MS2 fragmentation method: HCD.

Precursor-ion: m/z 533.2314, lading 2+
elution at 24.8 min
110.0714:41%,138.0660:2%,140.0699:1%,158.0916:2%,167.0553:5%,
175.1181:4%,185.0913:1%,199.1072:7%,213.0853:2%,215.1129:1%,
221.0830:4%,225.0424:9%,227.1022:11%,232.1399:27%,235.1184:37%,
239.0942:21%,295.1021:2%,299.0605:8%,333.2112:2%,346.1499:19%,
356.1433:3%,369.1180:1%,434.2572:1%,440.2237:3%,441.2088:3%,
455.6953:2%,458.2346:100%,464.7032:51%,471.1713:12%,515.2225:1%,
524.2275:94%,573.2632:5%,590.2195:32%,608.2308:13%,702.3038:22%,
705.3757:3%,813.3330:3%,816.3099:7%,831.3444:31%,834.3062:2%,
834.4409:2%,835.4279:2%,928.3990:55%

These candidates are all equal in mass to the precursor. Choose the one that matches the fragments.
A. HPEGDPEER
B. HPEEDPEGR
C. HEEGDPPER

B fits best.

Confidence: 0.99
Identified fragments: 110.0714 immonium H, 158.0916 y(1)-NH3, 175.1181 y(1), 185.0913 internal DP-CO, 199.1072 internal PE-CO, 213.0853 internal DP, 215.1129 y(2)-NH3, 227.1022 internal PE, 232.1399 y(2), 235.1184 b(2), 346.1499 b(3)-H2O, 356.1433 internal PEE, 440.2237 y(4)-H2O, 441.2088 y(4)-NH3, 455.6953 y(8)-H2O++, 458.2346 y(4), 464.7032 y(8)++, 471.1713 internal PEED, 524.2275 p-H2O++, 573.2632 y(5), 590.2195 b(5)-H2O, 608.2308 b(5), 702.3038 y(6), 813.3330 y(7)-H2O, 816.3099 b(7)-H2O, 831.3444 y(7), 928.3990 y(8)